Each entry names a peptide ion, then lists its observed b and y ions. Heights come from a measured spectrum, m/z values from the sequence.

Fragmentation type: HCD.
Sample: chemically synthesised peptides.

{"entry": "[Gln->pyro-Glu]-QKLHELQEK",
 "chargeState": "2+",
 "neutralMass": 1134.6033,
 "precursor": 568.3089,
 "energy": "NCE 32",
 "peak_list": {"783.400": [1000, "y6"], "646.341": [880, "y5"], "240.134": [740, "b2"], "392.203": [640, "y6^2+"], "490.277": [590, "b4"], "147.113": [570, "y1"], "517.298": [490, "y4"], "619.320": [470, "b5"], "353.218": [460, "b3"], "276.155": [440, "y2"], "989.505": [400, "b8"], "732.404": [390, "b6"], "860.462": [390, "b7"], "448.745": [320, "y7^2+"], "896.484": [290, "y7"], "404.214": [220, "y3"], "495.256": [110, "b8^2+"], "430.735": [70, "b7^2+"], "259.153": [30, "y4^2+"], "310.164": [30, "b5^2+"], "512.793": [30, "y8^2+"]}}

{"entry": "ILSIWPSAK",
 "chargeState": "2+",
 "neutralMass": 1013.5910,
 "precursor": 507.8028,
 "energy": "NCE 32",
 "peak_list": {"402.235": [1000, "y4"], "788.430": [970, "y7"], "588.314": [400, "y5"], "227.175": [320, "b2"], "901.514": [190, "y8"], "701.398": [90, "y6"], "314.207": [80, "b3"], "305.182": [50, "y3"], "218.150": [40, "y2"], "147.113": [20, "y1"]}}

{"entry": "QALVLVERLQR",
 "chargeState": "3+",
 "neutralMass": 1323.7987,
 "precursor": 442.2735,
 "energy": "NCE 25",
 "peak_list": {"457.283": [1000, "y7^2+"], "506.817": [467, "y8^2+"], "563.359": [355, "y9^2+"], "400.741": [244, "y6^2+"], "598.877": [111, "y10^2+"], "200.103": [44, "b2"], "351.206": [44, "y5^2+"], "286.685": [22, "y4^2+"]}}

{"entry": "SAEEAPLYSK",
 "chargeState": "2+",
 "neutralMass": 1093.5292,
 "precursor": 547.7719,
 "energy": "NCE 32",
 "peak_list": {"607.345": [1000, "y5"], "159.076": [810, "b2"], "678.382": [570, "y6"], "936.467": [500, "y8"], "807.425": [470, "y7"], "397.208": [330, "y3"], "234.145": [310, "y2"], "304.176": [280, "y5^2+"], "288.119": [220, "b3"], "147.113": [110, "y1"], "510.292": [110, "y4"], "417.162": [90, "b4"], "339.695": [70, "y6^2+"], "488.199": [40, "b5"], "1007.504": [30, "y9"]}}

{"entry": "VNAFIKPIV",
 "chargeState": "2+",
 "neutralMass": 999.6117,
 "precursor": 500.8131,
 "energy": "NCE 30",
 "peak_list": {"214.119": [1000, "b2"], "328.223": [770, "y3"], "456.318": [520, "y4"], "787.508": [480, "y7"], "569.402": [470, "y5"], "285.156": [420, "b3"], "118.086": [390, "y1"], "716.471": [350, "y6"], "901.551": [190, "y8"], "883.540": [90, "b8"], "432.224": [80, "b4"], "770.456": [60, "b7"], "231.170": [50, "y2"]}}

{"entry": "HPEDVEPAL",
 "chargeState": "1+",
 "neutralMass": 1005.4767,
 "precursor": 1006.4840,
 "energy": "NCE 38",
 "peak_list": {"235.119": [1000, "b2"], "479.188": [258, "b4"], "300.192": [210, "y3"], "578.257": [81, "b5"], "707.299": [81, "b6"], "875.389": [81, "b8"], "203.139": [65, "y2"], "364.162": [65, "b3"]}}

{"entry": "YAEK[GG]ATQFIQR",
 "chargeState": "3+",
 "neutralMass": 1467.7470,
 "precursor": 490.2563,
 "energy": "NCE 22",
 "peak_list": {"563.330": [1000, "y4"], "617.831": [420, "y9^2+"], "416.262": [380, "y3"], "653.349": [340, "y10^2+"], "235.108": [270, "b2"], "691.389": [250, "y5"], "453.719": [210, "b7^2+"], "303.178": [170, "y2"], "389.690": [170, "b6^2+"], "677.325": [170, "b5"], "553.309": [140, "y8^2+"], "282.169": [120, "y4^2+"], "778.373": [120, "b6"], "906.432": [110, "b7"], "396.722": [80, "y6^2+"], "792.436": [80, "y6"], "364.150": [70, "b3"], "863.473": [70, "y7"], "606.288": [60, "b4"], "175.119": [50, "y1"], "346.198": [50, "y5^2+"], "527.254": [50, "b8^2+"], "208.634": [30, "y3^2+"], "339.166": [30, "b5^2+"], "1053.500": [30, "b8"]}}

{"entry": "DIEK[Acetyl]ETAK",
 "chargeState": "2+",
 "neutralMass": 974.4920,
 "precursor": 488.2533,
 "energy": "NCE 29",
 "peak_list": {"747.388": [1000, "y6"], "618.346": [300, "y5"], "229.118": [200, "b2"], "448.240": [120, "y4"], "319.198": [100, "y3"], "147.113": [70, "y1"], "218.150": [50, "y2"], "374.198": [30, "y6^2+"], "430.740": [30, "y7^2+"], "358.161": [20, "b3"], "528.266": [10, "b4"]}}

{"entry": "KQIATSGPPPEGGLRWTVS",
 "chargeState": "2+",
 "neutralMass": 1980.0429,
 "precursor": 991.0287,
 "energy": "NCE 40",
 "peak_list": {"875.473": [1000, "y8"], "257.161": [763, "b2"], "1295.674": [632, "y12"], "1198.621": [605, "y11"], "370.245": [579, "b3"], "1101.569": [474, "y10"], "1352.696": [369, "y13"], "648.346": [316, "y5"], "441.282": [263, "b4"], "599.814": [211, "y11^2+"], "1439.728": [211, "y14"], "551.288": [158, "y10^2+"], "542.330": [132, "b5"], "1004.516": [132, "y9"], "818.452": [105, "y7"], "205.118": [79, "y2"], "1540.775": [79, "y15"], "1611.812": [79, "y16"], "686.383": [53, "b7"], "1163.605": [53, "b12"]}}

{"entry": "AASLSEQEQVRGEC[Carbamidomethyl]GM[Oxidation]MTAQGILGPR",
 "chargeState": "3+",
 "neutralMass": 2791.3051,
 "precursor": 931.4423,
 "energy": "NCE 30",
 "peak_list": {"1225.565": [1000, "y22^2+"], "230.114": [559, "b3"], "912.526": [485, "y9"], "875.413": [456, "y16^2+"], "1117.527": [456, "y20^2+"], "1182.049": [441, "y21^2+"], "1053.498": [412, "y19^2+"], "811.478": [397, "y8"], "988.977": [382, "y18^2+"], "612.383": [309, "y6"], "740.441": [309, "y7"], "329.193": [279, "y3"], "1043.567": [265, "y10"], "924.948": [206, "y17^2+"], "143.081": [191, "b2"], "1325.623": [177, "y24^2+"], "442.277": [162, "y4"], "1385.666": [118, "b13"], "1282.107": [103, "y23^2+"], "430.230": [59, "b5"], "555.361": [59, "y5"], "559.272": [59, "b6"], "944.432": [59, "b9"], "175.119": [44, "y1"], "272.172": [44, "y2"], "343.198": [44, "b4"], "801.862": [44, "b15^2+"], "816.373": [44, "b8"]}}

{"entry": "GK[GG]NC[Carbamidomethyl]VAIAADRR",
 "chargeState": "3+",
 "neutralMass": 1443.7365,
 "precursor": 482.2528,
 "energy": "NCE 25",
 "peak_list": {"573.296": [1000, "y10^2+"], "516.274": [130, "y9^2+"], "166.114": [100, "y2^2+"], "300.167": [80, "b2"], "436.259": [40, "y8^2+"], "331.220": [30, "y2"], "386.725": [30, "y7^2+"], "694.365": [30, "y11^2+"], "1114.531": [30, "b10"], "744.346": [20, "b6"], "414.210": [10, "b3"]}}

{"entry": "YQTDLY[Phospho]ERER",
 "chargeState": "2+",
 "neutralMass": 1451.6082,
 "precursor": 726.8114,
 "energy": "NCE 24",
 "peak_list": {"1161.494": [1000, "y8"], "292.129": [670, "b2"], "581.250": [550, "y8^2+"], "945.419": [400, "y6"], "832.335": [370, "y5"], "473.213": [310, "y6^2+"], "645.280": [250, "y9^2+"], "175.119": [240, "y1"], "1060.446": [220, "y7"], "508.204": [190, "b4"], "460.263": [120, "y3"], "393.177": [110, "b3"], "589.305": [110, "y4"], "1278.504": [80, "b9"], "304.162": [70, "y2"]}}

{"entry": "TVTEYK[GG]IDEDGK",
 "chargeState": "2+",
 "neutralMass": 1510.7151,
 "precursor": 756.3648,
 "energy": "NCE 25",
 "peak_list": {"656.307": [1000, "y10^2+"], "1311.606": [610, "y10"], "1081.516": [370, "y8"], "201.123": [330, "b2"], "918.453": [290, "y7"], "676.315": [270, "y6"], "1210.559": [230, "y9"], "563.231": [220, "y5"], "302.171": [140, "b3"], "541.262": [140, "y8^2+"], "204.134": [130, "y2"], "431.214": [90, "b4"], "448.204": [90, "y4"], "949.499": [90, "b7"], "836.415": [80, "b6"], "705.841": [50, "y11^2+"], "1308.595": [50, "b10"], "319.161": [40, "y3"], "1064.526": [40, "b8"], "594.277": [30, "b5"]}}